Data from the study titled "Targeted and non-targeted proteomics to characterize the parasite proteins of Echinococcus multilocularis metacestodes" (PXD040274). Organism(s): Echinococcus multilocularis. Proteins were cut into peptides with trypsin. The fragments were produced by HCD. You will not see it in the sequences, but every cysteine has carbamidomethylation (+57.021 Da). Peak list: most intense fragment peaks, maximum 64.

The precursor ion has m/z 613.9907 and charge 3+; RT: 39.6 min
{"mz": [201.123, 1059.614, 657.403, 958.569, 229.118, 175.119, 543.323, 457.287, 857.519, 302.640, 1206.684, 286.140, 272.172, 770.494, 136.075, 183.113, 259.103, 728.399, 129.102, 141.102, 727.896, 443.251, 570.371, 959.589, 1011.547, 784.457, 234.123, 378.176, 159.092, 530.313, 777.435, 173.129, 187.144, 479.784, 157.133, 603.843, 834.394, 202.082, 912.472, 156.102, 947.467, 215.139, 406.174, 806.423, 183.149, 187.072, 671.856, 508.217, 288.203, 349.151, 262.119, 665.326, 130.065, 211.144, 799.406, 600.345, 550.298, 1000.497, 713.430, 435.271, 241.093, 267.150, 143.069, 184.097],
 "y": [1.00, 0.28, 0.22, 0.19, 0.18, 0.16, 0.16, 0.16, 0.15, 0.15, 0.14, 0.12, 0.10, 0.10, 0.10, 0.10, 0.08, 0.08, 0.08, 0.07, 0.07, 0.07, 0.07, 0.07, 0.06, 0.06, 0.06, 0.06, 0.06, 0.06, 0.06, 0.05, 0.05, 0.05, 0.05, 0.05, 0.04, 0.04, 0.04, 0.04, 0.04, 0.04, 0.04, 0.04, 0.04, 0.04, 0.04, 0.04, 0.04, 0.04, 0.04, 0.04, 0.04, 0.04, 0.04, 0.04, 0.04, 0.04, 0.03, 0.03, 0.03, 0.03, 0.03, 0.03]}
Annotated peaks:
175.119: y1
201.123: a2
202.082: int. SN
229.118: b2
234.123: int. NF-CO
241.093: int. GSN-H2O
259.103: int. GSN
262.119: int. NF
272.172: y2
286.140: b3
349.151: int. SNF
406.174: int. GSNF
457.287: y4
479.784: y9^2
530.313: y10^2
570.371: y5
603.843: y11^2
657.403: y6
770.494: y7
806.423: y15^2
857.519: y8
958.569: y9
1059.614: y10
1206.684: y11
Peptide candidates:
  DLGSNFFTTSLSIGKPR | 99%
PTMs: none | Calculated mass: 1838.9527 Da | Explained intensity: 60% | Cleavages seen: 12 of 16 | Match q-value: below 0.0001 | Protein match: NEDD8-activating enzyme E1 regulatory subunit (EmuJ_000928200, A0A068YAQ6) | Taxon: Echinococcus multilocularis | Precursor neutral mass: 1838.950 Da | Order not shown by the fragments: D1-L2, S4-F6, G14-K15